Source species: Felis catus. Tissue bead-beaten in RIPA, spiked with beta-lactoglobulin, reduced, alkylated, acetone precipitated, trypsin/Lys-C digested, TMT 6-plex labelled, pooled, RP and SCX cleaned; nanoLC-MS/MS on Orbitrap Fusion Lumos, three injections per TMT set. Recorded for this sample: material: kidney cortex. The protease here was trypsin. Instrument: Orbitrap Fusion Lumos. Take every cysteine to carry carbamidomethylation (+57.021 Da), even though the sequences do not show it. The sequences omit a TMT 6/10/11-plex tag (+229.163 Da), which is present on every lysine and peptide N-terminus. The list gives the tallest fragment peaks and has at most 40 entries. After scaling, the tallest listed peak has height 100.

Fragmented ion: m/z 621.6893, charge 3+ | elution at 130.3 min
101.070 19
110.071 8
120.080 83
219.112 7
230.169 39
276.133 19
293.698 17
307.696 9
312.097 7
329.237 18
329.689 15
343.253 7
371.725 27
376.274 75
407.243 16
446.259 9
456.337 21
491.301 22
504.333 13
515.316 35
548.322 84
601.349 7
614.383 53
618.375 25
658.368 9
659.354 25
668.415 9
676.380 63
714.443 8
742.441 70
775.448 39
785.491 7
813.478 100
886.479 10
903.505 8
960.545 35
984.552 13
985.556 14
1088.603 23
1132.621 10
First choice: VWVQAFQVQGDK
Estimated confidence: near certain
PTMs: only the fixed ones; Theoretical neutral mass: 1862.0456 Da; Precursor mass error: +0.2 ppm; Bond coverage: 11 of 11; Neutral mass: 1862.046 Da
Fragment ions: 813.48 b5 | 548.32 y3 | 120.08 immonium F | 376.27 y1 | 742.44 b4 | 676.38 y4 | 614.38 b3 | 775.45 y5 | 230.17 whole tag | 960.55 b6 | 515.32 b2 | 659.35 y4-NH3 | 1088.60 b7 | 491.30 y2 | 276.13 internal-FQ | 101.07 immonium Q | 329.24 b1 | 329.69 y4-H2O++ | 886.48 y6-NH3 | 658.37 y4-H2O | 714.44 a4 | 903.51 y6 | 219.11 internal-AF